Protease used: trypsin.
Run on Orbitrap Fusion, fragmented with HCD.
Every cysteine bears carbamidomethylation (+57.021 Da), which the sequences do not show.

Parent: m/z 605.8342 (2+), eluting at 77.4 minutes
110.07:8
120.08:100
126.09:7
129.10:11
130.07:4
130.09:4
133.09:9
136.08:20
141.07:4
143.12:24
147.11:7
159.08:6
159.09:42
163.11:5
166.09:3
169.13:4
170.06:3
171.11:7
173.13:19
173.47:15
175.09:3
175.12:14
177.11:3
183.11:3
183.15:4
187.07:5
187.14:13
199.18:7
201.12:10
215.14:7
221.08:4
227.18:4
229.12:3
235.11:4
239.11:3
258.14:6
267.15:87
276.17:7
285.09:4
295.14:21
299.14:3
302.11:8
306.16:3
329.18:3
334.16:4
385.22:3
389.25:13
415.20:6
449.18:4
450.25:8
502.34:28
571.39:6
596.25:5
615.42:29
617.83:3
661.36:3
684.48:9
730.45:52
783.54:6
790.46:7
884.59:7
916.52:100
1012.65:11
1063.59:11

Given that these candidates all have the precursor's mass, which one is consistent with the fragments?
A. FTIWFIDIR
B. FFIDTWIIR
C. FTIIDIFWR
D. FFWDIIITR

D, which is FFWDIIITR.

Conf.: 99%
Assignments: imm F (120.08), imm W (159.09), y1 (175.12), int. IT-CO (187.14), int. II-CO (199.18), int. DI-CO (201.12), int. IT (215.14), int. II (227.18), int. DI (229.12), a2 (267.15), y2 (276.17), b2 (295.14), int. WD (302.11), int. FW-CO (306.16), int. FW (334.16), y3 (389.25), int. WDI (415.20), int. FWD (449.18), y7-NH3++ (450.25), y4 (502.34), b4 (596.25), y5 (615.42), y6 (730.45), y7 (916.52), y8 (1063.59)